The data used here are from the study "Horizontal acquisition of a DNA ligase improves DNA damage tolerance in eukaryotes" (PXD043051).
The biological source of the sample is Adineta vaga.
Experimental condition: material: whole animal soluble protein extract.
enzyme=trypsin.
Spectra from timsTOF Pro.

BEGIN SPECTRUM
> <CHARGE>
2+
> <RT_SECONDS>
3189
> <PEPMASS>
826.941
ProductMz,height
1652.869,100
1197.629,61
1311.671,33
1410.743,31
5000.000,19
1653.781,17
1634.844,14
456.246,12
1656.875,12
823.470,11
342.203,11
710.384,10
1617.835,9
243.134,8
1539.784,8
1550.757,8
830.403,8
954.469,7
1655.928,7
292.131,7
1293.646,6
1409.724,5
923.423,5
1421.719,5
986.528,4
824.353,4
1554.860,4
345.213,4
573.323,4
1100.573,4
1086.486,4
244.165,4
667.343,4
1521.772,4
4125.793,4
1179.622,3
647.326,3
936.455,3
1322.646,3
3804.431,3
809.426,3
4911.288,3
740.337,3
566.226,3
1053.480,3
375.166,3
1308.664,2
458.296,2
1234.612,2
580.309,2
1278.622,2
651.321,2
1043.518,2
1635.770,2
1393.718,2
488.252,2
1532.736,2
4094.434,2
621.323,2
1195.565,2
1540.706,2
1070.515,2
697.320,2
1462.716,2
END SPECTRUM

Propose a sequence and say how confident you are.
IEVNPNYIHDLTPK (confident, 99%)

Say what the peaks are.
{"1652.87": "precursor", "1197.63": "y10", "1311.67": "y11", "1410.74": "y12", "456.25": "b4", "823.47": "y7", "342.20": "b3", "710.38": "y6", "243.13": "b2", "1539.78": "y13", "830.40": "b7", "1293.65": "y11-H2O", "1409.72": "b12", "986.53": "y8", "345.21": "y3", "573.32": "y5", "1100.57": "y9", "244.17": "y2", "667.34": "b6", "1521.77": "y13-H2O", "1179.62": "y10-H2O", "647.33": "y11-H2O^2", "740.34": "internal PNYIHD", "375.17": "internal PNY", "1308.66": "b11", "458.30": "y4", "1393.72": "y12-NH3", "488.25": "internal PNYI", "1195.57": "b10"}

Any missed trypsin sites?
None present.